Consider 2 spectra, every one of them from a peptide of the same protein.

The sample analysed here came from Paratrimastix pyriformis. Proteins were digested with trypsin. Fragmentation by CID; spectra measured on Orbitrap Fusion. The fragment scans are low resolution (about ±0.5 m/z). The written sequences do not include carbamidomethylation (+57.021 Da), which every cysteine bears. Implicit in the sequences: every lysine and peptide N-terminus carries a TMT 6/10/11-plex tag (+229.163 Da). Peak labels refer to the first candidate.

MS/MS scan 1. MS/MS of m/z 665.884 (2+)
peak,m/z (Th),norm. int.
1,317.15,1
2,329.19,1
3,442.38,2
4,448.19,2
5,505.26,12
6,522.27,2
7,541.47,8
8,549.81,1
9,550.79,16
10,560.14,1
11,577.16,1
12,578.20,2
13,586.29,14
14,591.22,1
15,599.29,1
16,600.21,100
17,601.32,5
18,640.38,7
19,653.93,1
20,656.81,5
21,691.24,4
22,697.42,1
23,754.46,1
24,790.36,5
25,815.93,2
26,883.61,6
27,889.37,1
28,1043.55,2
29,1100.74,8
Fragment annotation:
329.19,b(1)
448.19,y(4)
541.47,b(3)
640.38,b(4)
656.81,prec-H2O^2
691.24,y(7)
697.42,b(5)
754.46,b(6)
790.36,y(8)
883.61,b(7)
1043.55,b(8)
1100.74,b(9)
Candidate peptides:
  VLVVGGECGVL - very high, 99%

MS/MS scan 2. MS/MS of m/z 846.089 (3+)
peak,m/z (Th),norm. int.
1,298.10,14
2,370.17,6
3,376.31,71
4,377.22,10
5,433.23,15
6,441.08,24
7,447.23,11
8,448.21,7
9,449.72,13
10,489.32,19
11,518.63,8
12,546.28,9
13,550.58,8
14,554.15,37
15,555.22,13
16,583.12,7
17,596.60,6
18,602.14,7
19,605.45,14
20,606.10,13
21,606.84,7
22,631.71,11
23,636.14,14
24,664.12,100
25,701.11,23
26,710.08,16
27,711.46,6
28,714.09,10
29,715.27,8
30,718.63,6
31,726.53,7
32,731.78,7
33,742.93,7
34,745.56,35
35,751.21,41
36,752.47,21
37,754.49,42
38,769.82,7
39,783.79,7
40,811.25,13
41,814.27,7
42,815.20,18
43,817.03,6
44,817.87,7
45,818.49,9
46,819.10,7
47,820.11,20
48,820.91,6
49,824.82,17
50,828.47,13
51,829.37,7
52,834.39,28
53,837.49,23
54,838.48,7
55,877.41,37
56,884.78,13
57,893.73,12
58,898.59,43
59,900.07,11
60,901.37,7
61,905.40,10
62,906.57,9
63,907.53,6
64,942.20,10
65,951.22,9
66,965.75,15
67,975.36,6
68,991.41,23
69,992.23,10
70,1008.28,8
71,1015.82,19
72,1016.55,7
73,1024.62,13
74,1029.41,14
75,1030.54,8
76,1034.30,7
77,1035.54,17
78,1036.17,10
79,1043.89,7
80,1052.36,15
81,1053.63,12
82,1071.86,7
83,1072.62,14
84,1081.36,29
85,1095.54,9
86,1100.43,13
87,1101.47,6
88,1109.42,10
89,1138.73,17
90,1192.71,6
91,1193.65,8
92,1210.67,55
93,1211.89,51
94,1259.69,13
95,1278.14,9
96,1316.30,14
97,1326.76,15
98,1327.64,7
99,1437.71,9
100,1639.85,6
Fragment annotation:
376.31,y(1)
377.22,y(1) iso1
489.32,y(2)
606.10,b(9)^2
664.12,y(9)^2
710.08,b(11)-H2O^2
742.93,y(11)^2
745.56,b(12)-H2O^2
751.21,y(4)
754.49,b(12)^2
818.49,b(5)
820.11,b(13)^2
877.41,a(6)
893.73,b(14)^2
898.59,y(5)
905.40,b(6)
942.20,b(15)-H2O^2
951.22,b(15)^2
1024.62,b(16)^2 or a(7)
1029.41,y(6)
1030.54,y(6) iso1
1035.54,b(7)-NH3
1052.36,b(7)
1081.36,b(17)^2
1100.43,y(7)
1101.47,y(7) iso1
1109.42,b(8)
1192.71,b(9)-H2O
1210.67,b(9)
1326.76,y(9)
1327.64,y(9) iso1
Candidate peptides:
  PFTQDSFGTPEAMFDM[Oxidation]LK - very high, 98%

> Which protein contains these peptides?
E3 ubiquitin-protein ligase HERC2 (PAPYR_6903, A0ABQ8UH86).